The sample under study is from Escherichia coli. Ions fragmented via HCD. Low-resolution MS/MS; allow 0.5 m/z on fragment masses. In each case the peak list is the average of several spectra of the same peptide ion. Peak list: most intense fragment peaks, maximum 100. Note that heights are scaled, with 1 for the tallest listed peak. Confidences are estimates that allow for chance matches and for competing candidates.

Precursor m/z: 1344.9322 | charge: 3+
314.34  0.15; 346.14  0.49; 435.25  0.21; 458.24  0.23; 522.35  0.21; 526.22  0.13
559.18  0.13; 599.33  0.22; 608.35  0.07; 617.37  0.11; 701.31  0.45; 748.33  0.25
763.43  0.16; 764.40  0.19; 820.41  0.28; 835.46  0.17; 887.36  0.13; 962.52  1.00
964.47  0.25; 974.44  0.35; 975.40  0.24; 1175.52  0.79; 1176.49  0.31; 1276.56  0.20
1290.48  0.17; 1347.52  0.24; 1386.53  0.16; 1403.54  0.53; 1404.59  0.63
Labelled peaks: 458.24 -> y(4) | 701.31 -> y(7) +GGE | 887.36 -> y(9) +GE | 974.44 -> y(10) +S | 1175.52 -> y(12) +SN | 1290.48 -> y(13) +N(+0.98) | 1347.52 -> y(14) +G | 1404.59 -> y(15) +G | 435.25 -> b(4) | 346.14 -> b(3)-H2O | 1386.53 -> y(15)-H2O or y(28)^2 | 975.40 -> y(10) isotope | 1176.49 -> y(12) isotope
First choice: FDTAAMSIGALSPEAHEALAEAMNSIGGN(+0.98)SNSGEGGEDPAR
How sure: uncertain
Runners-up: FDTAAMSIGALSPEAHEALAEAMNSIGGNSN(+0.98)SGEGGEDPAR - uncertain
Localization is not certain.
Protein's organism: Escherichia coli